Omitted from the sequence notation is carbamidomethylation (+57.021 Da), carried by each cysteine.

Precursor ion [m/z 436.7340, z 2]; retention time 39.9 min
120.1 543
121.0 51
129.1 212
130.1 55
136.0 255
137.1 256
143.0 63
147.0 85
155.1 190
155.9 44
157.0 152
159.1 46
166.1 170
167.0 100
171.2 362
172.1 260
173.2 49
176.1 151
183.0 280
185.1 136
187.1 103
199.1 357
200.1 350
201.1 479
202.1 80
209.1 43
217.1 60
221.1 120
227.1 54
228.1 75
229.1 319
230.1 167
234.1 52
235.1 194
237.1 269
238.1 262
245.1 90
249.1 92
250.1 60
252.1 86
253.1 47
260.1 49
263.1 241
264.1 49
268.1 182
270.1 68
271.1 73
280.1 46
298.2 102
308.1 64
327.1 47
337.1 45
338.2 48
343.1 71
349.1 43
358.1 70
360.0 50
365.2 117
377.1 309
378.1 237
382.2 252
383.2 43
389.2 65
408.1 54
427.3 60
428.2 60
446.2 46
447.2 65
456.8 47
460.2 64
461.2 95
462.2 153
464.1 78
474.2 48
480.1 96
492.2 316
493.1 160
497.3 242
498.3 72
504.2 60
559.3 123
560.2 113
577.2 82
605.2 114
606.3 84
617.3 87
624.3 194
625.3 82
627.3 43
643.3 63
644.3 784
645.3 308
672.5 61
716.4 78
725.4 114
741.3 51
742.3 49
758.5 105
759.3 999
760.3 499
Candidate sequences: {"IDFDNIK[Label:13C(6)15N(2)]": 0.99}
Elemental formula: C33[13C]6H61N7[15N]2O13; Monoisotopic mass: 871.4531 Da; Bonds covered: 6 of 6; Taxon: Saccharomyces cerevisiae
Identified fragments: 120.1 (imm. F) | 137.1 (y1-H2O) | 155.1 (y1) | 201.1 (a2) | 229.1 (b2) | 249.1 (y4++) | 268.1 (y2) | 358.1 (b3-H2O) | 365.2 (y3-NH3) | 382.2 (y3) | 383.2 (y3 isotope) | 497.3 (y4) | 498.3 (y4 isotope) | 605.2 (b5) | 627.3 (y5-NH3) | 644.3 (y5) | 645.3 (y5 isotope) | 759.3 (y6) | 760.3 (y6 isotope)

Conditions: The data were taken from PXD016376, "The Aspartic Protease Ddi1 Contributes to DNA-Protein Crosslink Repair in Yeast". Species of origin: Saccharomyces cerevisiae. Sample conditions: material: chromatin fraction. Digested with trypsin. These are HCD spectra acquired on Orbitrap Fusion. Expect fragment mass errors of up to 0.5 m/z.